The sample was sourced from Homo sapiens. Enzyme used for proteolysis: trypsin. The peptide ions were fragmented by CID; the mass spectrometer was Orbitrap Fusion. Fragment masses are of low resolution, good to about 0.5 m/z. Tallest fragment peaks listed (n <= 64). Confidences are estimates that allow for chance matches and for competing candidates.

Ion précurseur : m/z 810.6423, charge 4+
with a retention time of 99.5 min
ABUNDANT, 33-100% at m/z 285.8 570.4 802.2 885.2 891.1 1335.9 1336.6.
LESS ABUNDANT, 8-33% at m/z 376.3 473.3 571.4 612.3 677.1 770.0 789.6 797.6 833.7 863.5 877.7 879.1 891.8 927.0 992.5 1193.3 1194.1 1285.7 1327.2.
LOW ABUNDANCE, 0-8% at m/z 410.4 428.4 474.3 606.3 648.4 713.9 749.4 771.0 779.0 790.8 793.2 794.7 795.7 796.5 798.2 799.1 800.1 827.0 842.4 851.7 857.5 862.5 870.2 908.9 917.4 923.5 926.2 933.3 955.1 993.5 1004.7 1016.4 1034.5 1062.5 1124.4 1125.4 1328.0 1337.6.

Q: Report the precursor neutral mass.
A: The expression (m/z − 1.00728) × 4 evaluates to 3238.540 Da.

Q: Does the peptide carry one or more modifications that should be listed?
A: Yes. Reportable: a TMT 6/10/11-plex tag on K30.

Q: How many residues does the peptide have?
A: Residue count: 30.

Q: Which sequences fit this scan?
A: GSHHPDYTALSSGDLGGQAGVDFDPSTPPK[+229.1629], 99%

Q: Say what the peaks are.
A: 376.3: y1, 473.3: y2, 570.4: y3, 285.8: y3(2+), 428.4: y6(2+), 770.0: b15(2+), 827.0: b17(2+), 891.1: b18(2+), 955.1: b20(2+), 1004.7: b21(2+), 1193.3: b24(2+), 1335.9: b27(2+), 789.6: b16-H2O(2+), 474.3: y2 M+1, 571.4: y3 M+1

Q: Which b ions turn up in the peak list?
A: b15, b17, b18, b20, b21, b24 and b27.

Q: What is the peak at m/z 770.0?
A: m/z 770.0 is identified as b15(2+), representing the first 15 residues (GSHHPDYTALSSGDL), charge 2+.